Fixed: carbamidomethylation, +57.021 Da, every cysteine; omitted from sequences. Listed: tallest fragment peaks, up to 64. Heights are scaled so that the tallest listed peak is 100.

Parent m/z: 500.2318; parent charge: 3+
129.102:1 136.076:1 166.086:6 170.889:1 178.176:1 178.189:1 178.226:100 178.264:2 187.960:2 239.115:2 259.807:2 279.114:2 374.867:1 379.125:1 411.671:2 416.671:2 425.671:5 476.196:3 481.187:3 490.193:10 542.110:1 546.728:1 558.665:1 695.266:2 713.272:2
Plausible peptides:
#1 HTDETEHELLGAF: confident, 99%
Modifications: none
Chemical formula: C65H95N17O24
Calculated monoisotopic mass: 1497.6736 Da
Precursor mass error: -0.0 ppm
Bonds covered: 6 of 12
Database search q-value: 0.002
Observed mass: 1497.674 Da
Peptide ends: one end was not made by the enzyme
Residues whose order the peaks leave open: H1-T2, D3-E6, L10-A12
Annotation: 166.086 (y(1)); 239.115 (b(2)); 416.671 (b(7)-H2O++); 425.671 (b(7)++); 481.187 (b(8)-H2O++); 490.193 (b(8)++); 546.728 (b(9)++); 695.266 (b(6)-H2O); 713.272 (b(6))

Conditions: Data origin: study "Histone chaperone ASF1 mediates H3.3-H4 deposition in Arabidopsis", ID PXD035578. The sample is from Arabidopsis thaliana. Sample conditions: strain: Col-0; method: IP-MS, 140 min gradient, Orbitrap. Digestion was done with trypsin. The peptide ions were fragmented by HCD.